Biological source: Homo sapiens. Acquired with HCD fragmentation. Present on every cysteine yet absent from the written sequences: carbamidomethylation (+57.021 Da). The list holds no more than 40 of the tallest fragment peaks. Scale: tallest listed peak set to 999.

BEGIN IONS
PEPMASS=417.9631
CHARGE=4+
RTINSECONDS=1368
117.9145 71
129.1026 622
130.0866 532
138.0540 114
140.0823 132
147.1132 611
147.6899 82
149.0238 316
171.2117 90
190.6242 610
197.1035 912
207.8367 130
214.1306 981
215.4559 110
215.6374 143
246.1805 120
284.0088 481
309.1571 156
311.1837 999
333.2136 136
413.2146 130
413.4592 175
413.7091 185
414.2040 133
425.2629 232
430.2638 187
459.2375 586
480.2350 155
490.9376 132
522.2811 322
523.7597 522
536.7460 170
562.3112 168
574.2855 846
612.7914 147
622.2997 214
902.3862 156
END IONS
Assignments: b3 (311.1837) | b2 (214.1306) | b2-NH3 (197.1035) | y10 2+ (574.2855) | y1-H2O (129.1026) | y1 (147.1132) | y8 2+ (459.2375) | y1-NH3 (130.0866) | y9 2+ (523.7597) | b5 (522.2811) | y11-H2O 2+ (622.2997) | y4 (430.2638) | precursor-NH3 4+ (413.7091) | precursor-H2O 4+ (413.4592) | int. PPN (309.1571) | y4 2+ (215.6374) | y3 (333.2136) | y2 (246.1805)
Likeliest peptide: GRPPNTEDRESPSVK, probability 0.99
Modified residues: none; Monoisotopic mass: 1667.8227 Da; Matched intensity: 70%; Protein's organism: Homo sapiens; Order not shown by the fragments: G1-R2, P4-N5, D8-S11